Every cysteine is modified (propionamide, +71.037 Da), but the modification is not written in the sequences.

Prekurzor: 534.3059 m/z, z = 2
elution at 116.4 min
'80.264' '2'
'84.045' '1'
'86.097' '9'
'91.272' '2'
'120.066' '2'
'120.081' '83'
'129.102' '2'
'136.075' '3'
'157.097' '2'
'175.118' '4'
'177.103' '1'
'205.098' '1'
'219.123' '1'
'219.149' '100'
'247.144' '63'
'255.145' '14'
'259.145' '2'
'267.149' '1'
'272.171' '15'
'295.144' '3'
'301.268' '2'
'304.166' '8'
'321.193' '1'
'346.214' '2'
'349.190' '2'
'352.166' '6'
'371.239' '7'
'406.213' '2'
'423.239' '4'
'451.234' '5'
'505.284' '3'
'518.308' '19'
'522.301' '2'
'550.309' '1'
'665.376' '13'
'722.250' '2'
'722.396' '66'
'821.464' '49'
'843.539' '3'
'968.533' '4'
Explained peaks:
120.081: immonium F
129.102: internal VG-CO
157.097: internal VG
175.118: y1
177.103: internal GF-CO
205.098: internal GF
219.149: a2
247.144: b2
255.145: y2-NH3
267.149: internal FF-CO
272.171: y2
295.144: internal FF
304.166: internal FVG
346.214: b3
352.166: internal GFF
371.239: y3
451.234: internal FVGF
518.308: y4
665.376: y5
722.396: y6
821.464: y7
968.533: y8
Plausible peptides:
- VFVGFFVPR | 99%
PTMs: none
Formula: C55H78N12O10
Error: +0.8 ppm
Matched intensity: 91%
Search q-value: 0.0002
Source protein: Polyadenylate-binding protein (PANT1444_LOCUS11531, A0A7S0ETD6)

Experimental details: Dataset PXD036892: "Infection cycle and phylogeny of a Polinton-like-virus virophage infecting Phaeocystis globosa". Sample conditions: method: Q Exactive HF. Protease: trypsin. Fragmentation type: HCD.